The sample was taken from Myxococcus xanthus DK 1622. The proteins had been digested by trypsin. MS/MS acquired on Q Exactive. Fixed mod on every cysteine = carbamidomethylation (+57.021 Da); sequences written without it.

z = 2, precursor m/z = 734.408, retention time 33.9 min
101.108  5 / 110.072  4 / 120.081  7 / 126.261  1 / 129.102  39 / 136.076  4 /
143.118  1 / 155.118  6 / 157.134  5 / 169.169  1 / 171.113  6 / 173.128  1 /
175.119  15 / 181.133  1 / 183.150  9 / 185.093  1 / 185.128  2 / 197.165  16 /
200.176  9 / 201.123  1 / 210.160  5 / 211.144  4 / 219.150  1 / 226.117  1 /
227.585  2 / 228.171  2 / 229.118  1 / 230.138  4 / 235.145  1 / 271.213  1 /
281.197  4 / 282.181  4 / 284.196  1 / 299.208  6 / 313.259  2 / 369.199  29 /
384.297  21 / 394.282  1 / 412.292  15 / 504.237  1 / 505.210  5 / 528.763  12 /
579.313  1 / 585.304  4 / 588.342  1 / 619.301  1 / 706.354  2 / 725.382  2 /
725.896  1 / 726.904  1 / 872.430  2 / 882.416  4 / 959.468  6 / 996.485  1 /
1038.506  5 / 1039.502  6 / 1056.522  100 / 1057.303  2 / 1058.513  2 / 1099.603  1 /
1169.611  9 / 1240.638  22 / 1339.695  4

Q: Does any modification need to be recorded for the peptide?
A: Negative.

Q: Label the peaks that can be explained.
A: 175.119 y1, 369.199 y3, 872.430 y7, 959.468 y8, 1056.522 y9, 528.763 y9++, 1169.611 y10, 585.304 y10++, 1240.638 y11, 1339.695 y12, 228.171 b2, 299.208 b3, 412.292 b4, 1099.603 b10, 1038.506 y9-H2O, 1039.502 y9-NH3, 210.160 b2-H2O, 211.144 b2-NH3, 281.197 b3-H2O, 282.181 b3-NH3, 394.282 b4-H2O, 101.108 a1, 200.176 a2, 271.213 a3, 384.297 a4, 725.896 precursor-NH3++, 143.118 internal VA-CO, 157.134 internal AL-CO, 171.113 internal VA, 185.093 internal PS, 185.128 internal AL, 201.123 internal LD-CO, 229.118 internal LD, 284.196 internal VAL, 110.072 immonium H, 120.081 immonium F

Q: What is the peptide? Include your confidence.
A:
1. KVALPSFQLDGHR - near certain, 99%

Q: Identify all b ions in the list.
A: b2, b3, b4 and b10.